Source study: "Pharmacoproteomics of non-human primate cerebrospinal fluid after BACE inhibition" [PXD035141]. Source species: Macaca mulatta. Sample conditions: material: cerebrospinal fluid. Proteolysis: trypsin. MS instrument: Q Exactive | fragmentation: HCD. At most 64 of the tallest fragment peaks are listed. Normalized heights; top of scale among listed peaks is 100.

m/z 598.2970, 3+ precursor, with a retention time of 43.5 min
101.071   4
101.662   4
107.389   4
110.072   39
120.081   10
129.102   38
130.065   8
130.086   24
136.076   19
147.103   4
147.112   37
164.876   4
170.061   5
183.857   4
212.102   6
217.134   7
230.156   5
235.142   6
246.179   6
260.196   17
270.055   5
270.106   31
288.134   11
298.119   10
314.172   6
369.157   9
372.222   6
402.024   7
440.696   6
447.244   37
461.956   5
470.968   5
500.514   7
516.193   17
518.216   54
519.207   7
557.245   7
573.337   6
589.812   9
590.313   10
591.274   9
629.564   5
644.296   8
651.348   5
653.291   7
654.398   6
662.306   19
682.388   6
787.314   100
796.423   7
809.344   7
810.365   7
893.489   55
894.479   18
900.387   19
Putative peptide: RC(cam)SNPGDLPNGHVEIK 99%
Mods: carbamidomethylation on C2 | Elemental formula: C74H121N25O25S | Explained intensity: 63% | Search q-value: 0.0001
Fragment matches: 147.11 = y1; 260.20 = y2; 682.39 = y6; 796.42 = y7; 893.49 = y8; 447.24 = y8++; 589.81 = y11++; 518.22 = b4; 787.31 = b7; 900.39 = b8; 653.29 = b12++; 129.10 = y1-H2O; 130.09 = y1-NH3; 212.10 = internal NP; 270.11 = internal PGD; 110.07 = Imm-H; 590.31 = y11++ 13C